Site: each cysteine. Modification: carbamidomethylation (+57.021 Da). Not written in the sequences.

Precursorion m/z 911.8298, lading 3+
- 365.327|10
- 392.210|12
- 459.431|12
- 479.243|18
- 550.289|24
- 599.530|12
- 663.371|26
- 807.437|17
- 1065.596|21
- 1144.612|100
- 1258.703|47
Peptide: LVGLAHFSVGYIFTYAAFLIASTSGK [60%]; alternatively something unlisted [40%]
Measured neutral mass: 2732.468 Da
Explained peaks:
y4: 392.21
y5: 479.24
y6: 550.29
y7: 663.37
b8-H2O: 807.44
y11: 1065.60
b11: 1144.61

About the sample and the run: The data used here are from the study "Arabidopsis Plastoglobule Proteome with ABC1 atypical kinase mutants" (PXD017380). Biological source: Arabidopsis thaliana. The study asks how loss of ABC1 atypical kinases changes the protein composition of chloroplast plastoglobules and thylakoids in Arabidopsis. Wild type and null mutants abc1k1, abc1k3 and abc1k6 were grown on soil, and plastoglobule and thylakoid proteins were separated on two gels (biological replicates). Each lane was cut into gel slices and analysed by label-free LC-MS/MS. The sample: strain: Col-0; time: 2.5 weeks growth; medium: soil, 16 hour photoperiod. Protease for the digest: trypsin. Instrument: Q Exactive.